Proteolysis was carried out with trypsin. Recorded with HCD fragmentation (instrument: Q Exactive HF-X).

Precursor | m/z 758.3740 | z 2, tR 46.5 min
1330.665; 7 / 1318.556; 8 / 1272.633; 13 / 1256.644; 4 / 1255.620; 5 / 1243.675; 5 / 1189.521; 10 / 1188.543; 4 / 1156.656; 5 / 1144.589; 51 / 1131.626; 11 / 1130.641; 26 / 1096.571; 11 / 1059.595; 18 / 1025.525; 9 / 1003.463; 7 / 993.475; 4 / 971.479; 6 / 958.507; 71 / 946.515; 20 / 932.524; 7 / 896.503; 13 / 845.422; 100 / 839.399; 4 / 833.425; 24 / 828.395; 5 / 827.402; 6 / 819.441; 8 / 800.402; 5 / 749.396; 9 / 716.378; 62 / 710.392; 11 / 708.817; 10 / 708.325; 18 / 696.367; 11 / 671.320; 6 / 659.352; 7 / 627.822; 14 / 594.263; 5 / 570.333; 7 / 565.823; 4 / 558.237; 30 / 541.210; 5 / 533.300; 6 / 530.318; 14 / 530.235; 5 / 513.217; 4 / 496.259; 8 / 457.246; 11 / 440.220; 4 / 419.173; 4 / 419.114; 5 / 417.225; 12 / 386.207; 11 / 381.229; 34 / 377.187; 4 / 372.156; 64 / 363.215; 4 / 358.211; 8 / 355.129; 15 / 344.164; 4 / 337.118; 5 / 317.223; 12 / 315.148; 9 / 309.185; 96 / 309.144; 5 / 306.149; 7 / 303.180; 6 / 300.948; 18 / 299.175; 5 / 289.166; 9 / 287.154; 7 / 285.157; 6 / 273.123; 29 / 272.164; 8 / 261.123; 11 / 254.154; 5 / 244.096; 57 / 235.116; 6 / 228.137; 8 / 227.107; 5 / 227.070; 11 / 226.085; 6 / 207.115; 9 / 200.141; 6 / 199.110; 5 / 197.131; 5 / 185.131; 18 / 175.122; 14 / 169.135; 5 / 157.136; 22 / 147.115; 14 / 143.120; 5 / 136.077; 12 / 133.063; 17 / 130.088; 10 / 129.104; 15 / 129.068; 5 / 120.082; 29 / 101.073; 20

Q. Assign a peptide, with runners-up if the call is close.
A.
- DQQWIEGELNQR: 0.99

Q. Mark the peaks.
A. 101.073 imm Q | 175.122 y(1) | 226.085 b(2)-18 | 227.070 b(2)-17 | 244.096 b(2) | 303.180 y(2) | 344.164 a(3) | 355.129 b(3)-17 | 372.156 b(3) | 417.225 y(3) | 541.210 b(4)-17 | 558.237 b(4) | 627.822 y(10)-18^2+ | 659.352 y(5) | 671.320 b(5) | 716.378 y(6) | 827.402 y(7)-18 | 828.395 y(7)-17 | 845.422 y(7) | 958.507 y(8) | 1144.589 y(9) | 1255.620 y(10)-17
Likely co-fragmented peptide: SANIALIHYTDGIK (2+), giving 147.115 y(1) | 273.123 b(3) | 317.223 y(3) | 386.207 b(4) | 457.246 b(5) | 533.300 y(5) | 570.333 b(6) | 696.367 y(6) | 833.425 y(7) | 946.515 y(8) | 1059.595 y(9) | 1130.641 y(10) | 1256.644 b(12)